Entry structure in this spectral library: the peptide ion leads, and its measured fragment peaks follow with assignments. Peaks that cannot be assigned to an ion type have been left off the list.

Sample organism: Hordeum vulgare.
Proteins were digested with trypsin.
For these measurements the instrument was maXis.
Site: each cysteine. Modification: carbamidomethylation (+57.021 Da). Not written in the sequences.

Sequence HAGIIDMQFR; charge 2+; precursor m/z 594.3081
- 266.1264 385 [b3]
- 284.1965 188 [internal GII]
- 305.1631 441 [y2-NH3]
- 322.1866 225 [y2]
- 351.2170 572 [a4]
- 379.2116 435 [b4]
- 396.2020 239 [y6-H2O²⁺]
- 581.2894 1000 [y4]
- 589.3055 219 [b6-H2O]
- 809.3963 612 [y6]
- 979.5071 684 [y8]
- 1050.5410 573 [y9]
P(correct): 99%

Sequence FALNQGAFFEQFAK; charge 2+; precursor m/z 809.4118
- 299.1731 279 [internal ALN]
- 332.1989 1000 [b3]
- 365.2209 593 [y3]
- 387.1705 206 [internal FEQ-H2O]
- 405.1767 116 [internal FEQ]
- 418.2480 208 [a4]
- 429.2182 314 [b4-NH3]
- 446.2419 738 [b4]
- 476.2536 279 [y4-NH3]
- 493.2836 654 [y4]
- 546.3088 112 [a5]
- 557.2781 510 [b5-NH3]
- 574.3026 988 [b5]
- 614.2947 514 [b6-NH3]
- 622.3221 750 [y5]
- 685.3361 508 [b7-NH3]
- 702.3621 129 [b7]
- 751.3752 120 [y6-H2O]
- 769.3944 705 [y6]
- 916.4635 693 [y7]
- 987.5002 163 [y8]
- 1044.5266 984 [y9]
- 1172.5721 141 [y10]
- 1286.6212 131 [y11]
P(correct): 99%